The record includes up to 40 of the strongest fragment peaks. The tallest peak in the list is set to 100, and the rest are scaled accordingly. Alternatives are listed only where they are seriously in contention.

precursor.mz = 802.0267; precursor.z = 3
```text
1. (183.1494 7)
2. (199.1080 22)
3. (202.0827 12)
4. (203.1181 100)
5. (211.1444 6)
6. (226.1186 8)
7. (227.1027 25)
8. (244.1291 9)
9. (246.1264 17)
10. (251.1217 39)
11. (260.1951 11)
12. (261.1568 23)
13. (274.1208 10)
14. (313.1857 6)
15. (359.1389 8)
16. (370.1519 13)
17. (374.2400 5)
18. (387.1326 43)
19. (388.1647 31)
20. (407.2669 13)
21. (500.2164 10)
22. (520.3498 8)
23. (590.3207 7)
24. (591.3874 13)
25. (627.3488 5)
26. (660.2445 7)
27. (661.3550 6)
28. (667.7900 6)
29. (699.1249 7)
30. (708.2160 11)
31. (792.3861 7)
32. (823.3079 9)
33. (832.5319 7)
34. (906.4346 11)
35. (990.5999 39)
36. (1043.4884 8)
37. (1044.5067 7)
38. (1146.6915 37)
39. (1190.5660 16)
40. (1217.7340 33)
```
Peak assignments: a2 at 251.1217, y2 at 261.1568, y10 at 1190.5660, y8 at 906.4346, y2-NH3 at 244.1291, y9 at 1043.4884, y5 at 590.3207, y7 at 792.3861, y6 at 661.3550, y3 at 374.2400
Leading candidate: FMPEC[Carbamidomethyl]IC[Carbamidomethyl]YIFHNMASELNK (confidence 90%)
Calculated monoisotopic mass: 2403.0520 Da
Bonds covered: 8 of 18
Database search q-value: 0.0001

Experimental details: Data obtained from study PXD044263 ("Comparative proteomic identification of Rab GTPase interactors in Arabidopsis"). Origin (species): Arabidopsis thaliana. Sample conditions: strain: Col-0; material: roots; treatment: naphthyl acetic acid; dose: 5 µM; time: 3 days after treatment (17 days growth); medium: 0.3x Murashige and Skoog, 1% sucrose, liquid; extract: anti-GFP co-immunoprecipitation of crosslinked microsomes. Proteins were cut into peptides with trypsin. Spectra were acquired on Q Exactive.